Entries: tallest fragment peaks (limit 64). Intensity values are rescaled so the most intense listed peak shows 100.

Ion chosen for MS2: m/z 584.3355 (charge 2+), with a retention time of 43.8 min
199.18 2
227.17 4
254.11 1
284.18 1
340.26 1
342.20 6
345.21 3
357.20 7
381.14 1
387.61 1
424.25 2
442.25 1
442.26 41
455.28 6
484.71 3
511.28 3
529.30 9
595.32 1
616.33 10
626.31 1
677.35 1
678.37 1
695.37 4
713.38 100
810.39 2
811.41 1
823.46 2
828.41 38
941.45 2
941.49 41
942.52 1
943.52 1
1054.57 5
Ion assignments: 227.17 (b2), 340.26 (b3), 342.20 (internal-LLD), 345.21 (y3), 357.20 (y7^2), 424.25 (y4-H2O), 442.26 (y4), 455.28 (b4), 511.28 (y5-H2O), 529.30 (y5), 616.33 (y6), 695.37 (y7-H2O), 713.38 (y7), 810.39 (y8-H2O), 823.46 (b8), 828.41 (y8), 941.49 (y9), 1054.57 (y10)
Hits:
1. LLLDPSSPPTK (confidence 99%)
Elemental formula: C53H90N12O17
Share of listed intensity explained: 93%
Source protein: Ragulator complex protein LAMTOR1 (LAMTOR1, Q3T0D8)
Species: Bos taurus
Precursor neutral mass: 1166.656 Da
Residues whose order the peaks leave open: P9-K11

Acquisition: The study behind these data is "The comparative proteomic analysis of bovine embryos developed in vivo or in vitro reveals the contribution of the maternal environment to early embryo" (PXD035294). Derived from Bos taurus. Protein digestion was performed with trypsin. Recorded on timsTOF.